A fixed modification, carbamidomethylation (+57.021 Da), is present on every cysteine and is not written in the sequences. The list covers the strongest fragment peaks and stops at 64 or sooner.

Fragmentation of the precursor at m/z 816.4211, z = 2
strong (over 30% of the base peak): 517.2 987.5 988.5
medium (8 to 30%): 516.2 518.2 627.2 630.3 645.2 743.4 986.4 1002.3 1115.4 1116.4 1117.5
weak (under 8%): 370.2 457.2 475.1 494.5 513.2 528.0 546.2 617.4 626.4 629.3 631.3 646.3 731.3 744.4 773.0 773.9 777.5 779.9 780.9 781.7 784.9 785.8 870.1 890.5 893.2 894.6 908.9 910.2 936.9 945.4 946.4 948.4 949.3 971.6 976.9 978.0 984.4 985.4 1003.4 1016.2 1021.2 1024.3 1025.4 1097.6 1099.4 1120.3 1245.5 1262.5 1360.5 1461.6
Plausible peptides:
1. AVTDEEPFLIFANR[+10.0083] 99%
Precursor mass error: +2.8 ppm
Explained intensity: 70%
Cleavages seen: 8 of 13
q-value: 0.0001
Protein match: Prolow-density lipoprotein receptor-related protein 1 (LRP1, Q07954)
Position in protein: 3023-3036
Organism: Homo sapiens
Observed mass: 1630.828 Da
Stretches of unproven order: A1-V2, T3-E5, A12-R14
Explained peaks:
ion	m/z
y3	370.2
y4	517.2
y5	630.3
y6	743.4
y7	890.5
y8	987.5
y9	1116.4
y12	1461.6
y12++	731.3
b5	516.2
b6	645.2
b9	1002.3
b10	1115.4
b11	1262.5
b6-H2O	627.2
b9-H2O	984.4
b10-H2O	1097.6
y4 M+1	518.2
y5 M+1	631.3
b6 M+1	646.3
y6 M+1	744.4
y8 M+1	988.5
b9 M+1	1003.4
y9 M+1	1117.5

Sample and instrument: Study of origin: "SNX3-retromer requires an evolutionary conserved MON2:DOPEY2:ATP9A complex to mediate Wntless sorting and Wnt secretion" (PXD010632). Organism of origin: Homo sapiens. The study identifies interaction partners of the retromer-associated sorting nexin SNX3 in human cells to understand how SNX3-retromer sorts the Wnt chaperone Wntless. GFP, GFP-SNX3 and GFP-SNX12 expressing RPE-1 cells were SILAC-labelled, immunoisolated with GFP traps, pooled and analysed together in one multiplexed LC-MS/MS dataset. Sample conditions: strain: RPE-1; material: cell lysate; extract: GFP nanotrap immunoprecipitation; silac channels: GFP (light), GFP-SNX3 (medium), GFP-SNX12 (heavy). Digest: trypsin. Peptides were fragmented with CID and the spectra were recorded on LTQ Orbitrap Velos. Expect fragment mass errors of up to 0.5 m/z.